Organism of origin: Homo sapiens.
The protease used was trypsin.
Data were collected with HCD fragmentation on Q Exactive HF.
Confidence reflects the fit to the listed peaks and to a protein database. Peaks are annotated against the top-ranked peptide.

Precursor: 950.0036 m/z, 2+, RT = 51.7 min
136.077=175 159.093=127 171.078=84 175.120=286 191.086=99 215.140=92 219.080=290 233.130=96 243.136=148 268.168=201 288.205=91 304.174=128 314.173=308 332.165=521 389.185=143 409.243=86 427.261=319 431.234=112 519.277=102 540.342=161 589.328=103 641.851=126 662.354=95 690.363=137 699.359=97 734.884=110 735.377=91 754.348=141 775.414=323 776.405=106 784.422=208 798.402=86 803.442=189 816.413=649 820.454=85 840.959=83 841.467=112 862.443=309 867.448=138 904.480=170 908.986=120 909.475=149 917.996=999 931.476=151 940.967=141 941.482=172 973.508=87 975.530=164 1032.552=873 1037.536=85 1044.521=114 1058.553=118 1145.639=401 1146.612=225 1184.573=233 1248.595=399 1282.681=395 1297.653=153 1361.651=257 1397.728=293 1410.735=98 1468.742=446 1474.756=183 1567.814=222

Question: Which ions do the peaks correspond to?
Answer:
- 175.120: y1 +R
- 589.328: y5
- 775.414: y6 +W
- 862.443: y7 +S
- 975.530: y8 +L
- 1032.552: y9 +G
- 1145.639: y10 +L
- 1282.681: y11 +H
- 641.851: y11^2
- 1397.728: y12 +D
- 699.359: y12^2
- 734.884: y13^2 +A
- 1567.814: y14 +V
- 784.422: y14^2
- 840.959: y15^2 +I
- 219.080: b2 +M[+15.9949]A
- 332.165: b3 +I
- 431.234: b4 +V
- 867.448: b8
- 1037.536: b10 +GL
- 519.277: b10^2
- 690.363: y12-H2O^2
- 268.168: b3-CH4SO
- 803.442: b8-CH4SO
- 191.086: a2
- 304.174: a3
- 917.996: p-CH4SO^2
- 941.482: p-NH3^2
- 215.140: int(EL-CO)
- 243.136: int(EL)
- 314.173: int(ELA)
- 159.093: immonium W
- 841.467: y15^2 M+1

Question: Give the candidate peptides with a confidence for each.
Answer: M[+15.9949]AIVADHLGLSWTELAR - firm

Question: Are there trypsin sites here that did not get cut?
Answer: Missed cleavages: none.

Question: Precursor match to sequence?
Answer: Computed m/z 949.9933, giving +10.9 ppm error.